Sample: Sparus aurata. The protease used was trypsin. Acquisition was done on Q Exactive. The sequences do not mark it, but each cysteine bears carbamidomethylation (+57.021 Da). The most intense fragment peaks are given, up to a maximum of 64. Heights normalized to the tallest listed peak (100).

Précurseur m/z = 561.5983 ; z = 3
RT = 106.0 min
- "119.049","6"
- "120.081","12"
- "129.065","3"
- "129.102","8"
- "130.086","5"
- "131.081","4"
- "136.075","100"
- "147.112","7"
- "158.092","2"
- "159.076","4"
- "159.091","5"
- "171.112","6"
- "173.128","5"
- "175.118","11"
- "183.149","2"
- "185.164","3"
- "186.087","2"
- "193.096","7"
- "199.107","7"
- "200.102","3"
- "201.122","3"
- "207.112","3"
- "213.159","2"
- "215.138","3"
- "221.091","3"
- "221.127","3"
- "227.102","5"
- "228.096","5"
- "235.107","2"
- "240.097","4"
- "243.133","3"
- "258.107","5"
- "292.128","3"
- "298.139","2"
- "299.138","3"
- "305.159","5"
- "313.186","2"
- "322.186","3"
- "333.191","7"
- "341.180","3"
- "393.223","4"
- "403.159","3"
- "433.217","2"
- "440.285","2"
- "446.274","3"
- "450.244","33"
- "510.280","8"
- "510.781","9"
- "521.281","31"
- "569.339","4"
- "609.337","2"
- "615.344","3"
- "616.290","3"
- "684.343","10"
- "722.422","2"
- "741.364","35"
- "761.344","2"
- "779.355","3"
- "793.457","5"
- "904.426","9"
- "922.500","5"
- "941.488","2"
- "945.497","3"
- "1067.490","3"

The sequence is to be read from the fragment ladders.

Precursor: m/z 561.5983; charge: 3+; neutral mass: 1681.773 Da.

y ions read from the C-terminal end; the starting point is water plus a proton (19.018):
y1 175.118: +156.100 = R
y2 322.186: +147.068 = F
y3 393.223: +71.037 = A
y4 450.244: +57.021 = G
y5 521.281: +71.037 = A
y6 684.343: +163.062 = Y
y7 741.364: +57.021 = G
y8 904.426: +163.062 = Y
y9 1067.490: +163.064 = Y
Remaining mass between the last y ion and MH+: 615.29 = an unresolved gap

Series: b; read from: N-terminus; start: a proton (1.007):
b2 159.076: +158.069 = possibly A + S, or G + T
b(n) 616.290: +457.214 = an unresolved gap
b(n) 779.355: +163.065 = Y

From these steps alone: (158.069 Da)(457.214 Da)YYGYAGAFR.

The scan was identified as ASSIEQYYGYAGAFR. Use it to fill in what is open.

Gap 158.069 -> AS (158.069)
Gap 457.214 -> SIEQ (457.217)
Its calculated mass is 1681.774 Da, and the precursor gives 1681.773.

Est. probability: 99%
Annotation:
- imm Y, 136.075
- y7, 741.364
- y4, 450.244
- y5, 521.281
- imm F, 120.081
- y1, 175.118
- y6, 684.343
- y8, 904.426
- internal YG-CO, 193.096
- internal SI-CO, 173.128
- y2-NH3, 305.159
- internal EQ, 258.107
- b3-H2O, 228.096
- b2, 159.076
- internal EQ-H2O, 240.097
- a2, 131.081
- y3, 393.223
- internal IE, 243.133
- internal YG, 221.091
- internal AG, 129.065
- internal SI, 201.122
- y9, 1067.490
- internal YA-CO, 207.112
- y2, 322.186
- internal QY, 292.128
- b4-H2O, 341.180
- internal IE-CO, 215.138
- b6, 616.290
- b7, 779.355
- internal AGA, 200.102
- y1-NH3, 158.092
- internal YA, 235.107
- b7-H2O, 761.344
- y4-NH3, 433.217